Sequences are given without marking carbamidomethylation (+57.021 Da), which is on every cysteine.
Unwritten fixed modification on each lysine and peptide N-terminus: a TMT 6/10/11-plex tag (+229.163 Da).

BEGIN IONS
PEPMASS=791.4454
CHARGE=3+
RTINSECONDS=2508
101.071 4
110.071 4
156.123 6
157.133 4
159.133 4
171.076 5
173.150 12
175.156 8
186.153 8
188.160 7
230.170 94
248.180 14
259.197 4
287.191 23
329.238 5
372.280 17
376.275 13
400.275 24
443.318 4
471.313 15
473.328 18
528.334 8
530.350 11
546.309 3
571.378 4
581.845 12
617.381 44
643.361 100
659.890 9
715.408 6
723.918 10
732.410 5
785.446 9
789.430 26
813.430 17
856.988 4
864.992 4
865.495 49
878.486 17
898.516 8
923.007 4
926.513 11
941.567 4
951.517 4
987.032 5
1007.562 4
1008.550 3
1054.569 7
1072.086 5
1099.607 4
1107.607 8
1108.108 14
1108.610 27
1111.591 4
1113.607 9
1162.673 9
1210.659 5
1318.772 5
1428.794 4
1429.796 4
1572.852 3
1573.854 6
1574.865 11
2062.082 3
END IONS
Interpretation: unknown
Neutral mass: 2371.314 Da

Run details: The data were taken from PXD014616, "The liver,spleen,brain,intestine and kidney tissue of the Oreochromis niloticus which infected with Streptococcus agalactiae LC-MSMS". The sample was prepared from Oreochromis niloticus niloticus. Peptides were produced with trypsin as the protease. Tandem mass spectra were obtained on Q Exactive by means of HCD fragmentation.